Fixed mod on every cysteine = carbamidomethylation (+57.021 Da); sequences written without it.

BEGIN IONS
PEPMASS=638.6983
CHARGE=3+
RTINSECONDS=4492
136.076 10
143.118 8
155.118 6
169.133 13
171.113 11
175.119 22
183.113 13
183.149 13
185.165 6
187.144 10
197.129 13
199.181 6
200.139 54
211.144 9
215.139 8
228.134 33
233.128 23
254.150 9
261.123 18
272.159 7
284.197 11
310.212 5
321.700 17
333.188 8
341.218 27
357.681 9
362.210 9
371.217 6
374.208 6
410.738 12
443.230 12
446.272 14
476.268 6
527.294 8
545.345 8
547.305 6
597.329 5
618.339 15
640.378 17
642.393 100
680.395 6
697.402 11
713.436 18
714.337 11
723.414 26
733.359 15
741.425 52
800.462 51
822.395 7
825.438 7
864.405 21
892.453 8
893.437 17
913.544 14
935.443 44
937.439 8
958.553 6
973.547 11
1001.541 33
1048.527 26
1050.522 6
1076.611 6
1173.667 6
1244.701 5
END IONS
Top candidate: RQELLTPYLSAPVITGR (prob. 0.99)
PTMs: none
Formula: C86H144N24O25
Mass error: -0.2 ppm
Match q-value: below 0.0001
Protein: HEAT repeat domain-containing protein (MXAN_7309, Q1CW01)
Precursor neutral mass: 1913.073 Da
Residues whose order the peaks leave open: R1-L4, T15-G16
Fragment annotation:
136.076  immonium Y
169.133  internal PV-CO
175.119  y1
187.144  internal LT-CO
197.129  internal PV
215.139  internal LT
233.128  internal PY-CO
254.150  internal LSA-H2O
261.123  internal PY
272.159  internal LSA
310.212  internal PVI
321.700  y6^2
333.188  y3
362.210  b6-H2O^2
371.217  b6^2
374.208  internal PYL
410.738  b7-H2O^2
446.272  y4
527.294  b4
545.345  y5
640.378  b5
642.393  y6
713.436  y7
723.414  b6-H2O
741.425  b6
800.462  y8
913.544  y9
973.547  a8
1001.541  b8
1076.611  y10
1173.667  y11

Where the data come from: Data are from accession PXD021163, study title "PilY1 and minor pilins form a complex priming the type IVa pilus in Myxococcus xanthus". Taxon: Myxococcus xanthus DK 1622. Peptides were produced with trypsin as the protease. For these measurements the instrument was Q Exactive.